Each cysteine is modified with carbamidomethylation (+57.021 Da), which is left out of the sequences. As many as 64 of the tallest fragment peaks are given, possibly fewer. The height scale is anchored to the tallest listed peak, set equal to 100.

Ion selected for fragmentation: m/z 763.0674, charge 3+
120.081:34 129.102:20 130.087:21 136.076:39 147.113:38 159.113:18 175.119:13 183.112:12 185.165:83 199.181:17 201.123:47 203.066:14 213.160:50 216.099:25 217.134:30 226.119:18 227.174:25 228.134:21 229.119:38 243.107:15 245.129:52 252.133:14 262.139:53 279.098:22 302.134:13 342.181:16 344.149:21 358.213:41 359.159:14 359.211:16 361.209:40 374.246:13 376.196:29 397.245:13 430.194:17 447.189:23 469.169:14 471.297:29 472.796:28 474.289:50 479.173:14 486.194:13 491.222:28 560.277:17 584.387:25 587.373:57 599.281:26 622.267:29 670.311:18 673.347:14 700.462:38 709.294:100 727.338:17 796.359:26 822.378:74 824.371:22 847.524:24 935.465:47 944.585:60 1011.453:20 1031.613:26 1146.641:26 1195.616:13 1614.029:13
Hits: {"INNQEAGSVDLDSPFILLVDK": "near certain, 99%"}
Modifications: none
Elemental formula: C101H163N25O35
Matched intensity: 45%
Residues the ladder does not order: I1-N2, Q4-E5, S8-L11
Peak annotations: 147.113 is y1 | 262.139 is y2 | 361.209 is y3 | 474.289 is y4 | 587.373 is y5 | 700.462 is y6 | 847.524 is y7 | 944.585 is y8 | 472.796 is y8(2+) | 1031.613 is y9 | 1146.641 is y10 | 228.134 is b2 | 342.181 is b3 | 599.281 is b5 | 670.311 is b6 | 727.338 is b7 | 129.102 is y1-H2O | 130.087 is y1-NH3 | 796.359 is b8-H2O | 1011.453 is b10-NH3 | 216.099 is internal AGS | 302.134 is internal SVD | 358.213 is internal PFI | 359.159 is internal GSVD | 374.246 is internal FIL | 447.189 is internal DSPF | 471.297 is internal PFIL | 486.194 is internal NNQE | 120.081 is F immonium

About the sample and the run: Species listed for the study: Vibrio anguillarum and Elsinorevirus NO16. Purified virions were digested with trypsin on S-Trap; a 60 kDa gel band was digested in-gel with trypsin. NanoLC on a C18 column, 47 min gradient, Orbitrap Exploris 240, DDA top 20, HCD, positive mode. Recorded for this sample: material: SDS-PAGE gel band (60 kDa) of purified phage preparation; extract: in-gel trypsin digestion. Cleaved with trypsin. The fragmentation method was HCD, and the measurements were made on Orbitrap Exploris 240.